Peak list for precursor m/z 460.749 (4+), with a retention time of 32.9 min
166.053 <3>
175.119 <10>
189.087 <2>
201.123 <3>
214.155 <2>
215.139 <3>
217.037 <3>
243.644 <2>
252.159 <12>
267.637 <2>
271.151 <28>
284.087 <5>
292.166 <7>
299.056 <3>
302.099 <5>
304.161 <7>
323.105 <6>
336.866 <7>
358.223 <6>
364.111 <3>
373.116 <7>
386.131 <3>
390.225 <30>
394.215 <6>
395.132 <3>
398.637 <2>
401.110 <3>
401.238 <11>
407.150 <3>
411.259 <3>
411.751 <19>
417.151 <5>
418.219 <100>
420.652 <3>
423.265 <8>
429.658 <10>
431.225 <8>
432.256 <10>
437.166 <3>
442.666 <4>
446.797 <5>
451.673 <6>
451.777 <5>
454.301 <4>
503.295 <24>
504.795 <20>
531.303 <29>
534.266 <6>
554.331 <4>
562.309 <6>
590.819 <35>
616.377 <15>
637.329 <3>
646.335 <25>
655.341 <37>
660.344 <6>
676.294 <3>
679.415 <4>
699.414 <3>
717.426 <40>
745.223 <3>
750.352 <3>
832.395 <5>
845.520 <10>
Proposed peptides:
- RNFIEGDYKTIAKER (prob. 99%)
PTMs: none; Molecular formula: C81H130N24O25; Monoisotopic mass: 1838.9639 Da; Matched intensity: 73%; Cleavages seen: 13 of 14; Taxon: Homo sapiens; Precursor neutral mass: 1838.967 Da
Peaks accounted for: 175.12 -> y1; 215.14 -> int. TI; 271.15 -> b2; 284.09 -> int. EGD-H2O; 292.17 -> int. YK; 302.10 -> int. EGD; 304.16 -> y2; 336.87 -> y8(3+); 390.23 -> a3; 394.22 -> y10(3+); 418.22 -> b3; 423.27 -> y7(2+); 432.26 -> y3; 503.30 -> y4; 504.80 -> y8(2+); 531.30 -> b4; 562.31 -> y9(2+); 590.82 -> y10(2+); 616.38 -> y5; 646.34 -> y11-H2O(2+); 655.34 -> y11(2+); 660.34 -> b5; 699.41 -> y6-H2O; 717.43 -> y6; 832.40 -> b7; 845.52 -> y7

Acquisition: Source species: Homo sapiens. No protease digestion was performed before the peptides were measured. Spectra from Q Exactive, fragmentation method HCD.